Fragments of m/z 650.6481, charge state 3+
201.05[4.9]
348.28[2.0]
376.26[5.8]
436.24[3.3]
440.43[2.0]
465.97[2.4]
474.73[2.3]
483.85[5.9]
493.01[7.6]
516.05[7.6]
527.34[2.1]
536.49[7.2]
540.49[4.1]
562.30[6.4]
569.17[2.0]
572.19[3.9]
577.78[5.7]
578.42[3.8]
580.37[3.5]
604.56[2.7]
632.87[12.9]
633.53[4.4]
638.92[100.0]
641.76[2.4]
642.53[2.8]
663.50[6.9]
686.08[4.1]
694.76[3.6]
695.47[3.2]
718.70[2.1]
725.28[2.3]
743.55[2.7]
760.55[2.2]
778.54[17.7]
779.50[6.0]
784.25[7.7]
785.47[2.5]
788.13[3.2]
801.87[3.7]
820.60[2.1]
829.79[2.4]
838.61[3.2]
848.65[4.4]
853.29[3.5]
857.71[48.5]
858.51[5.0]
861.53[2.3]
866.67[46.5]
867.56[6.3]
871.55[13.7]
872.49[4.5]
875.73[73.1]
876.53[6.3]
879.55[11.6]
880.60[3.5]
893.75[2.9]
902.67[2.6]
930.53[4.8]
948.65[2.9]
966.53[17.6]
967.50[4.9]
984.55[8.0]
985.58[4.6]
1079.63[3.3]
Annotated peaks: b2 at 201.05, b3 at 348.28, y3 at 376.26, y9^2 at 540.49, b5 at 580.37, y10^2 at 604.56, y5 at 663.50, b6 at 743.55, y6 at 778.54, y6 isotope at 779.50, y14-18^2 at 866.67, b7 at 871.55, b7 isotope at 872.49, y14^2 at 875.73, y7 at 879.55, y7 isotope at 880.60, y8 at 966.53, y8 isotope at 967.50, b8 at 984.55, b8 isotope at 985.58, y9 at 1079.63
Rank 1: TVFMTYQISTDTWTQK [0.99]
Monoisotopic mass: 1948.9241 Da
Error: -0.8 ppm

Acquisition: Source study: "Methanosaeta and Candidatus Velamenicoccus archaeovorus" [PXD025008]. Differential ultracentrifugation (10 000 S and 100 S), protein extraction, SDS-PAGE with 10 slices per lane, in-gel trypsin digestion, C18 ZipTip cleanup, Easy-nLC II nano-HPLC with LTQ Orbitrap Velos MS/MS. Cleavage enzyme: trypsin. These are CID spectra acquired on LTQ Orbitrap Velos. MS2 resolution: low (0.5 m/z tolerance).